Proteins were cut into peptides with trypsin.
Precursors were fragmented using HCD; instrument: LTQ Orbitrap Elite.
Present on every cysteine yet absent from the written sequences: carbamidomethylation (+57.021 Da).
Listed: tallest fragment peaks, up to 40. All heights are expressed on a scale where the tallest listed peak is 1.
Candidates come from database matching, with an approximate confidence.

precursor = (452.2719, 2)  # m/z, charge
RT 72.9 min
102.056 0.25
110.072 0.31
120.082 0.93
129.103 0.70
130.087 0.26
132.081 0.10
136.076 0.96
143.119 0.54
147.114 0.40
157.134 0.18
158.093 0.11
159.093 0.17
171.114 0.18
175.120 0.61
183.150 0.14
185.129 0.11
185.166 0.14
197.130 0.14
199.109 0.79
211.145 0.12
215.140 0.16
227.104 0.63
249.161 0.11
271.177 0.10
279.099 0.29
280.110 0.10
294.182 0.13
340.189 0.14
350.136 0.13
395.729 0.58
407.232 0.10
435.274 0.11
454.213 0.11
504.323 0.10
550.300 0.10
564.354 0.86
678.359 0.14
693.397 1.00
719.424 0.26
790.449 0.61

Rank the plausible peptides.
* IPEIYIR, strong

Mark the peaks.
102.056 is imm E, 136.076 is imm Y, 158.093 is y1-NH3, 175.120 is y1, 183.150 is a2, 199.109 is int(PE-CO), 211.145 is b2, 227.104 is int(PE), 271.177 is y2-NH3, 340.189 is b3, 395.729 is y6^2+, 564.354 is y4, 693.397 is y5, 790.449 is y6

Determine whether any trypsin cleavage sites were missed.
None were missed.

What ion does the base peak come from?
Identity of m/z 693.397: y5 - the last 5 residues (EIYIR), charge 1+.